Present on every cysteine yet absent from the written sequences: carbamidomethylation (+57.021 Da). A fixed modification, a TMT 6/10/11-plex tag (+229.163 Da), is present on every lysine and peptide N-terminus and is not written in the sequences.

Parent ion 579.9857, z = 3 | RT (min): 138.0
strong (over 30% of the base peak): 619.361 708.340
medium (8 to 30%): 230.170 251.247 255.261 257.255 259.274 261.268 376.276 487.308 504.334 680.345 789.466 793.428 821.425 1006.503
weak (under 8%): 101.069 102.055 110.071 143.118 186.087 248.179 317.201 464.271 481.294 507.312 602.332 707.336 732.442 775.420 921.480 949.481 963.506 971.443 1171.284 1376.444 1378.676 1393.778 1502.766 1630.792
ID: SFDELQGLDQK
Assignment confidence: firm
Mods: only the fixed ones; Elemental formula: C71[13C]8H126N16[15N]2O25; Calculated mass: 1736.9351 Da; Precursor mass error: +0.1 ppm; Share of listed intensity explained: 74%; Bond coverage: 9 of 10; Protein: Collagen, type VI, alpha (MGAL_10B022863, A0A8B6H779); Measured neutral mass: 1736.935 Da; Order taken from the database: D3-E4
Peak labels: 708.340 (b4), 619.361 (y3), 821.425 (b5), 504.334 (y2), 680.345 (a4), 376.276 (y1), 789.466 (y5), 1006.503 (b7), 230.170 (intact tag), 793.428 (a5), 487.308 (y2-NH3), 101.069 (imm. Q), 949.481 (b6), 464.271 (b2), 102.055 (imm. E), 921.480 (a6), 317.201 (b1), 602.332 (y3-NH3), 732.442 (y4), 186.087 (int QG)

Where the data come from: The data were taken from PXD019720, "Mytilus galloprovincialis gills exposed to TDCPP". Sampled organism(s): Mytilus galloprovincialis. Recorded for this sample: run type: fraction series; material: gills; mixed conditions: control, solvent control (acetone) and TDCPP 10 µg/L at 7 and 28 days; extract: high pH reversed-phase peptide fraction; fraction: fraction 4. Peptides were produced with trypsin as the protease. Note that the instrument was LTQ Orbitrap Elite.